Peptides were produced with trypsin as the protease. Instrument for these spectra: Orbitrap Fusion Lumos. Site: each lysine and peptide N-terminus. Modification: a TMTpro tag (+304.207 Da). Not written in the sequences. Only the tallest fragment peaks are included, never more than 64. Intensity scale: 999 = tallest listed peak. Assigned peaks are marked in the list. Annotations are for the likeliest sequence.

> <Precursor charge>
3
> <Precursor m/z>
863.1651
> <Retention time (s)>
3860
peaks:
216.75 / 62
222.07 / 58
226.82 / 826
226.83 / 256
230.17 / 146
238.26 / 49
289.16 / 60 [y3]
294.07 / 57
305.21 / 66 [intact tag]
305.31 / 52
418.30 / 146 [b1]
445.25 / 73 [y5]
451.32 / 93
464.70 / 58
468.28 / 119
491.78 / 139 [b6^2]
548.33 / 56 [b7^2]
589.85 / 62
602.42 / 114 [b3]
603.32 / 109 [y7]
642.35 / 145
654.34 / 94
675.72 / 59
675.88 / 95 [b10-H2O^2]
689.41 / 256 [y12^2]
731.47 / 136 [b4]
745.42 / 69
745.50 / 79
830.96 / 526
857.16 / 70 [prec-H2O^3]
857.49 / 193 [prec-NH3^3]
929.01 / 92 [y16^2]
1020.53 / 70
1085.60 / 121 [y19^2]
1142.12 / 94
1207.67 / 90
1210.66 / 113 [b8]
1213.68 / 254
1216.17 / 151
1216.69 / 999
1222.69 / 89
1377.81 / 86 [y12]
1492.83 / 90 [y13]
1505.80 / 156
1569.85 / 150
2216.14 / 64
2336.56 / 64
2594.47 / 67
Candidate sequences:
1) LLAEHNLDASAIKGTGVGGR: fairly confident
Modifications: only the fixed ones | Monoisotopic mass: 2586.4739 Da | Bonds covered: 9 of 19 | Neutral mass: 2586.473 Da